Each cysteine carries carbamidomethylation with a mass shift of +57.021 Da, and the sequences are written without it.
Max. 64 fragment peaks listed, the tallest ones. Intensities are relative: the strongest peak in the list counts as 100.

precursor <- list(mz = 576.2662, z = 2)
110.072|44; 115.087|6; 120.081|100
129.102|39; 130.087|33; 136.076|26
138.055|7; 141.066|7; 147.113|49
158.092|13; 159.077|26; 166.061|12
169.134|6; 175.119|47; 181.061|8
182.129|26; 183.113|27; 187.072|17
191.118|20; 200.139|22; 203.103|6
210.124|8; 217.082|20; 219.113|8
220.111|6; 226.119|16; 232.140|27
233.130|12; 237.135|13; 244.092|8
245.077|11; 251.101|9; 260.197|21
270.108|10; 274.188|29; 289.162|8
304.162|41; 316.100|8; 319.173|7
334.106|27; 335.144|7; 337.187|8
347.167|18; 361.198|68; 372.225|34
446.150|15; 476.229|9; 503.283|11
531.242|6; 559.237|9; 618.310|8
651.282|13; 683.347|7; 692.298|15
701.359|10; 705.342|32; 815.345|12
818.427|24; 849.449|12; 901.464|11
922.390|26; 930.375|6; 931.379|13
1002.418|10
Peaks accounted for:
y1+: 147.113
y2+: 260.197
y4+: 503.283
y5+: 618.310
y6+: 705.342
y7+: 818.427
b2+: 187.072
b3+: 334.106
y1-H2O+: 129.102
y1-NH3+: 130.087
y8-CH4SO+: 901.464
b3-CH4SO+: 270.108
b3-H2O+: 316.100
a2+: 159.077
SDNE internal: 446.150
Likeliest peptide: DAM[+15.9949]LSDNEIK (0.99)
Chemical formula: C46H78N12O20S | Theoretical neutral mass: 1150.5176 Da | Share of listed intensity explained: 27%

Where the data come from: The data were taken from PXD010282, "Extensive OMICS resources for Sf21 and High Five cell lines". Species in the dataset: Spodoptera frugiperda and Trichoplusia ni. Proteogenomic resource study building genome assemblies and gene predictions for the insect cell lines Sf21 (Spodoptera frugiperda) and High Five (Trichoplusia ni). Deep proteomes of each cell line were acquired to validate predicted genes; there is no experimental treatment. Cleavage enzyme: trypsin. Processing: isotope clusters collapsed and converted to charge 1; other peaks left as measured.